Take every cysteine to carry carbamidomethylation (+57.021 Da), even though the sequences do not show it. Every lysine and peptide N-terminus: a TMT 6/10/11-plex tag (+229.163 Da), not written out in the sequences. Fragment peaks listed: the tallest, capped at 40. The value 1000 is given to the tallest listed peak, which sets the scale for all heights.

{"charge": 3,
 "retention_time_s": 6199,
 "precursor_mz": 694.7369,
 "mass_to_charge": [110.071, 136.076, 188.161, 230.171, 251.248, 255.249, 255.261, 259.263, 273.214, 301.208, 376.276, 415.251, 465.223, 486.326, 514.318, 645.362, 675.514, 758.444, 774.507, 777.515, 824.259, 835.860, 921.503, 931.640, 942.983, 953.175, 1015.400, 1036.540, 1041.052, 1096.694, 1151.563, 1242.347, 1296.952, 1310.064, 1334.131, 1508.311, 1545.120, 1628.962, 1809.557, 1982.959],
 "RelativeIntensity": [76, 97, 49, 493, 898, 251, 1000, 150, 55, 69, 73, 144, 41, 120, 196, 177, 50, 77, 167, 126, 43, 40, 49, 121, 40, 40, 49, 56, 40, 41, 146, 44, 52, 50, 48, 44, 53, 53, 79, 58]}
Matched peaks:
ion	m/z
imm Y	136.08
whole tag	230.17
a1	273.21
b1	301.21
y1	376.28
b2	415.25
a3	486.33
b3	514.32
b4	645.36
b5	758.44
b6	921.50
y4	931.64
b7	1036.54
b8	1151.56
First choice: ANVMLYDDPTKK
How sure: 0.99
Modified residues: only the fixed ones; Formula: C85[13C]12H159N18[15N]3O26S; Calculated monoisotopic mass: 2081.1799 Da; Share of listed intensity explained: 34%; Backbone bonds with an ion: 9 of 11; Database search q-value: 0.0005; Protein match: Enabled (MGAL_10B029525, A0A8B6FUH7); Taxon: Mytilus galloprovincialis; Neutral mass: 2081.189 Da; Order taken from the database: P9-K11

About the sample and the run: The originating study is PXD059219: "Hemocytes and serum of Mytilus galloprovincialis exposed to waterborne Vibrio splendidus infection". Origin (species): Mytilus galloprovincialis. Mediterranean mussels were challenged with waterborne Vibrio splendidus for 24 hours and hemolymph proteomes were compared with unchallenged controls. Hemocytes and serum were analysed separately, each as a TMT 10-plex of 5 control and 5 infected pools, fractionated into 8 high-pH fractions. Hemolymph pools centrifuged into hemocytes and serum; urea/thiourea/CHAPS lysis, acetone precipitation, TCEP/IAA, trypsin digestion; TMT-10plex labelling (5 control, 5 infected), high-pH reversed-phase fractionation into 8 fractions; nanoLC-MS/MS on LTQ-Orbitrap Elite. Sample details: run type: fraction series; material: hemocytes; tmt mix: 5 control and 5 Vibrio splendidus infected pools; fraction: high pH fraction 6. Proteins were cut into peptides with trypsin. Instrument for these spectra: LTQ Orbitrap Elite.